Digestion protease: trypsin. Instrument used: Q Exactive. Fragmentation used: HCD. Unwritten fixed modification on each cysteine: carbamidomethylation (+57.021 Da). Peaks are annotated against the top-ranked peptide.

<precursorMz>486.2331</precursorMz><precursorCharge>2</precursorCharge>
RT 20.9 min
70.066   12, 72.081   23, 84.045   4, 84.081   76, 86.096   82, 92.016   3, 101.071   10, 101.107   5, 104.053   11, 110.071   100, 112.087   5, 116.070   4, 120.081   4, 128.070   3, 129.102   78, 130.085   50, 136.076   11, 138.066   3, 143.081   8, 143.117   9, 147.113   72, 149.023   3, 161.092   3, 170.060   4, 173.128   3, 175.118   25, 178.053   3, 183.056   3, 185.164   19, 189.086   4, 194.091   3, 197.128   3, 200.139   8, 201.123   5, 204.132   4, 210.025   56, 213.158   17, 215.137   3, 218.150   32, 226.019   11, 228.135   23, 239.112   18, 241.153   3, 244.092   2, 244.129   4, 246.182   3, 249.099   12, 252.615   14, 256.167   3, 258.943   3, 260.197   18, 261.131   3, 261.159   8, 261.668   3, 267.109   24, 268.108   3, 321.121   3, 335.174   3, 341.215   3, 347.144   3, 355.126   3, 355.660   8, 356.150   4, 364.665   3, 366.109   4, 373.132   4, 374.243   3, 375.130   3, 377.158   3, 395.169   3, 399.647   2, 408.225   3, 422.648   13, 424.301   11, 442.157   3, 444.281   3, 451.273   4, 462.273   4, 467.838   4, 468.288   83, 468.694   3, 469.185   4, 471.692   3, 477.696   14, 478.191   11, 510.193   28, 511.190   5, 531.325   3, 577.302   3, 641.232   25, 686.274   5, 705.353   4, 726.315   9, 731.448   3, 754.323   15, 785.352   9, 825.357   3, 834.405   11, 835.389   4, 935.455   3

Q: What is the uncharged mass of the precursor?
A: The value is 970.452 Da, the product of (m/z − 1.00728) and 2.

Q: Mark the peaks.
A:
m/z 84.045: imm E-H2O
m/z 84.081: imm K-NH3
m/z 86.096: imm L/I
m/z 101.071: imm Q
m/z 101.107: imm K
m/z 104.053: imm M
m/z 110.071: imm H
m/z 129.102: y1-H2O
m/z 130.085: y1-NH3
m/z 147.113: y1
m/z 200.139: y2-H2O
m/z 201.123: y2-NH3
m/z 218.150: y2
m/z 239.112: a2
m/z 244.092: internal QD
m/z 249.099: b2-H2O
m/z 267.109: b2
m/z 321.121: b5 2+
m/z 355.126: internal EQD-H2O
m/z 373.132: internal EQD
m/z 377.158: b3-H2O
m/z 395.169: b3
m/z 462.273: y4
m/z 510.193: b4
m/z 577.302: y5
m/z 641.232: b5
m/z 705.353: y6
m/z 754.323: b6
m/z 825.357: b7
m/z 834.405: y7

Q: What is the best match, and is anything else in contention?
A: HEQDMLAK (confidence 0.99)